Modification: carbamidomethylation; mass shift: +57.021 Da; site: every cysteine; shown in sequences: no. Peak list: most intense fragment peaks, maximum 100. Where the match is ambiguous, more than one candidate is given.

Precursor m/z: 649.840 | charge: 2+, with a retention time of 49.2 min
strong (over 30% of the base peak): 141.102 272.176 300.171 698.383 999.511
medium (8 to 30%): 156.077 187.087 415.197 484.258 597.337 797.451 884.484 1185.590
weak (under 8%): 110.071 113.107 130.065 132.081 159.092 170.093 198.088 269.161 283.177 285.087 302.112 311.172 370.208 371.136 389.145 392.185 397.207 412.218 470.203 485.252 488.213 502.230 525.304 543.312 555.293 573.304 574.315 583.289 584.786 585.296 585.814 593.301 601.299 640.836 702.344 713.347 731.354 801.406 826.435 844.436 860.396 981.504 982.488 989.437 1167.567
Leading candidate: IWDSVTLNTLH (confident)
Modified residues: none; Molecular formula: C59H91N15O18; Calculated monoisotopic mass: 1297.6667 Da; Intensity explained: 77%; Backbone bonds with an ion: 9 of 10; Protein match: Echinoderm microtubule-associated protein-like 1 (EML1, O00423); Position in protein: 307-317; Taxon: Homo sapiens; Order taken from the database: L7-N8
Assigned peaks: 156.077 is y1; 269.161 is y2; 370.208 is y3; 597.337 is y5; 698.383 is y6; 797.451 is y7; 884.484 is y8; 999.511 is y9; 1185.590 is y10; 593.301 is y10^2; 300.171 is b2; 415.197 is b3; 502.230 is b4; 601.299 is b5; 702.344 is b6; 981.504 is y9-H2O; 982.488 is y9-NH3; 584.786 is y10-NH3^2; 583.289 is b5-H2O; 272.176 is a2; 573.304 is a5; 640.836 is parent-H2O^2; 302.112 is int. WD; 371.136 is int. WDS-H2O; 389.145 is int. WDS; 488.213 is int. WDSV; 110.071 is H immonium; 159.092 is W immonium

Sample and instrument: Organism of origin: Homo sapiens. Which fragmentation method? HCD.